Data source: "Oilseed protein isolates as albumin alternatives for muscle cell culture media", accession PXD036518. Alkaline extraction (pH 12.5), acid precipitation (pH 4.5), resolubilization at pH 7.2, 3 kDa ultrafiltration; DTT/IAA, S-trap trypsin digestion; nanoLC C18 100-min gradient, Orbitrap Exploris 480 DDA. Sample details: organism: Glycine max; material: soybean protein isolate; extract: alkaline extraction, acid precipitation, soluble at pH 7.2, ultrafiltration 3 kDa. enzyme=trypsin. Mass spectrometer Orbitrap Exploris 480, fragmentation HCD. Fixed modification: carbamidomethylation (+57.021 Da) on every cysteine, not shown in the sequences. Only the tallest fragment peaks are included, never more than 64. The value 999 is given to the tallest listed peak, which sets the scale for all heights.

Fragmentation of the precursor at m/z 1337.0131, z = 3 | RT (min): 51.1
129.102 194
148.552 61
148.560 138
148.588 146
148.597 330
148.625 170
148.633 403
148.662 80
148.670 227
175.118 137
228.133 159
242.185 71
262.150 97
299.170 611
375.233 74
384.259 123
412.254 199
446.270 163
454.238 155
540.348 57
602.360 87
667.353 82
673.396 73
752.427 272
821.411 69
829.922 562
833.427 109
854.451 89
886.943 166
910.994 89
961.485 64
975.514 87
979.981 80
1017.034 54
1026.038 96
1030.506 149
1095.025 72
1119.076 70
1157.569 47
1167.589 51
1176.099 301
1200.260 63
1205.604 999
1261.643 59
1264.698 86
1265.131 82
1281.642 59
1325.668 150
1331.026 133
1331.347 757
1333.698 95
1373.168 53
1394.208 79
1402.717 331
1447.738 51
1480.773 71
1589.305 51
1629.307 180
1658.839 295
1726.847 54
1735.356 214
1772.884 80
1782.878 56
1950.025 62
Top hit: LNALKPDNRIESEGGLIETWNPNNKPFQCAGVALSR
Assignment confidence: confident
Alternative assignments: n/a
Modified residues: only the fixed ones | Formula: C174H278N52O55S | Mass error: -2.5 ppm | Explained intensity: 77% | Bond coverage: 24 of 35 | Organism: Glycine max | Neutral mass: 4008.017 Da | Stretches of unproven order: L1-N2, P6-D7, N8-E11, S12-E13, G14-L16, P22-N23, P26-F27, G31-V32
Fragment annotation:
175.118: y1
262.150: y2
375.233: y3
446.270: y4
602.360: y6
673.396: y7
833.427: y8
961.485: y9
1205.604: y11
1333.698: y12
667.353: y12++
1447.738: y13
1658.839: y15
829.922: y15++
1772.884: y16
886.943: y16++
979.981: y17++
1030.506: y18++
1095.025: y19++
1265.131: y23++
1373.168: y25++
1629.307: y29++
1735.356: y31++
228.133: b2
299.170: b3
412.254: b4
540.348: b5
752.427: b7
1264.698: b11
1480.773: b13
854.451: b16++
910.994: b17++
1950.025: b18
975.514: b18++
1026.038: b19++
1119.076: b20++
1176.099: b21++
1281.642: b23++
1402.717: b25++
821.411: y15-NH3++
1017.034: b19-H2O++
1167.589: b21-NH3++
1394.208: b25-NH3++
384.259: a4
1331.347: parent-NH3+++
242.185: internal-LK
454.238: internal-PNNK